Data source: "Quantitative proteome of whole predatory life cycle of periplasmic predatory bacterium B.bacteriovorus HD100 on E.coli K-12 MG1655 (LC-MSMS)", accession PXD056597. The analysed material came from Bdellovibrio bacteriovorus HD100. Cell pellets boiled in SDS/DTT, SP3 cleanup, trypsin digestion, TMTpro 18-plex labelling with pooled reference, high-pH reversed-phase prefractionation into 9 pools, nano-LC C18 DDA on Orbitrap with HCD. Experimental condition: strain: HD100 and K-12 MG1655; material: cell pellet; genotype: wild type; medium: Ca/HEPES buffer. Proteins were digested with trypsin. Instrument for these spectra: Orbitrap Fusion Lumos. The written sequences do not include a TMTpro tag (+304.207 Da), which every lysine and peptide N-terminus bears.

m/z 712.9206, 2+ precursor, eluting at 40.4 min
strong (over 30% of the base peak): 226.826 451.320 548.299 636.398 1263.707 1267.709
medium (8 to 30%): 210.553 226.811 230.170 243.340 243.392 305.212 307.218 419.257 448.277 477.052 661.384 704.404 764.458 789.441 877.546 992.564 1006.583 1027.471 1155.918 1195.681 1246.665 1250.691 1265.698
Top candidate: NELQGQK
Posterior probability: 0.99
Calculated monoisotopic mass: 1423.8280 Da
Share of listed intensity explained: 36%
Bonds covered: 5 of 6
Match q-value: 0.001
Source protein: Peptidase C45 hydrolase domain-containing protein (Bd1988, Q6MLL9)
Position in protein: 23-29
Fragment assignments:
| m/z | ion |
|---|---|
| 451.320 | y1 +K |
| 636.398 | y3 +GQ |
| 764.458 | y4 +Q |
| 877.546 | y5 +L |
| 1006.583 | y6 +E |
| 419.257 | b1 +N |
| 548.299 | b2 +E |
| 661.384 | b3 +L |
| 789.441 | b4 +Q |
| 704.404 | prec-NH3++ |
| 305.212 | whole tag |